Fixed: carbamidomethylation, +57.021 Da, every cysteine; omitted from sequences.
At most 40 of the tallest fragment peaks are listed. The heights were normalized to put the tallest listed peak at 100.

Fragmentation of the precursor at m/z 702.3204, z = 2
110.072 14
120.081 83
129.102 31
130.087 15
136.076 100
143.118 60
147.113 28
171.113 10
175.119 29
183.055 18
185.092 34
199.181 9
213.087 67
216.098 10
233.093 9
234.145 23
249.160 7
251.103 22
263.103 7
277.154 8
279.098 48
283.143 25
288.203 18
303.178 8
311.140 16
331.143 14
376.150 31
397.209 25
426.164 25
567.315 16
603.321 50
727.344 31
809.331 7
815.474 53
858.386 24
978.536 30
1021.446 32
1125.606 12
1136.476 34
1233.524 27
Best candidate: GIPDYMCGLYSK
Confidence in the match: 99%
Modifications: only the fixed ones | Chemical formula: C62H94N14O19S2 | Calculated mass: 1402.6261 Da | Precursor error: +0.1 ppm | Explained intensity: 45% | Backbone bonds with an ion: 9 of 11 | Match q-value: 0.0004
Annotated peaks: 147.113 y1, 234.145 y2, 397.209 y3, 567.315 y5, 727.344 y6, 858.386 y7, 1021.446 y8, 1136.476 y9, 1233.524 y10, 171.113 b2, 129.102 y1-18, 130.087 y1-17, 143.118 a2, 331.143 CGL internal, 376.150 PDY internal, 136.076 immonium Y

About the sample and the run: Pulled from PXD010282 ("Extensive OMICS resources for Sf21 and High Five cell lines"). Species listed for the study: Spodoptera frugiperda and Trichoplusia ni. Sample details: strain: Sf21; material: cells; extract: tryptic peptides, high pH reversed-phase prefractionated; method: MaxQuant Andromeda peak list, HCD FTMS. Digestion of the proteins employed trypsin. Note that fragments of known charge are reported as if singly charged.